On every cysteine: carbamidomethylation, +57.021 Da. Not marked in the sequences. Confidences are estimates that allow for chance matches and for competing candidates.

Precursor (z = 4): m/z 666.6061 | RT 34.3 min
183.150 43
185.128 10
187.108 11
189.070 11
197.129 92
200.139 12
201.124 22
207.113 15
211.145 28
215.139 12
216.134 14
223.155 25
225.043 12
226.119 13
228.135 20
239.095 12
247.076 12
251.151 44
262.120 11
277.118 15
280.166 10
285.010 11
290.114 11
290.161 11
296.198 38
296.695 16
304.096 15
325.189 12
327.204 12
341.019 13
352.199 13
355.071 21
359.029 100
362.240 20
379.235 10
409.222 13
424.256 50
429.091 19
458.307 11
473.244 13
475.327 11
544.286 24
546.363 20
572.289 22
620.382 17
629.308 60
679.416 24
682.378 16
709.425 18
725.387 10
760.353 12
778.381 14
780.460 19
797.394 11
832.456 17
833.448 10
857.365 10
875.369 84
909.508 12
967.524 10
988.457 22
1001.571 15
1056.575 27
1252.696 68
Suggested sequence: HLTGYGMDLPVVQPVFEAYAISKK (firm)
Modifications: none; Calculated mass: 2662.3829 Da; Mass error: +4.6 ppm; Explained intensity: 50%; Cleavages seen: 16 of 23; Taxon: Nitrospira moscoviensis; Stretches of unproven order: H1-L2, P10-Q13, P14-V15, S22-K24
Ion assignments: 875.369 (b(8)), 1252.696 (y(11)), 629.308 (b(6)), 424.256 (int(PVVQ)), 251.151 (b(2)), 296.198 (int(PVV)), 1056.575 (y(9)), 223.155 (a(2)), 544.286 (a(5)), 572.289 (b(5)), 988.457 (b(9)), 546.363 (y(5)), 362.240 (y(3)), 780.460 (y(7)), 709.425 (y(6)), 620.382 (int(PVVQPV)), 682.378 (y(12)-NH3++), 304.096 (int(GMD)), 473.244 (int(PVFE)), 409.222 (b(4)), 352.199 (b(3)), 760.353 (b(7)), 909.508 (y(8)), 325.189 (int(VQP)), 327.204 (int(VVQ)), 475.327 (y(4)), 857.365 (b(8)-H2O)

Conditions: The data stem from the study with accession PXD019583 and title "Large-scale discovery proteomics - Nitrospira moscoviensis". In terms of species, the sample is from Nitrospira moscoviensis. The protein sample was treated with trypsin for digestion. Acquired on Q Exactive.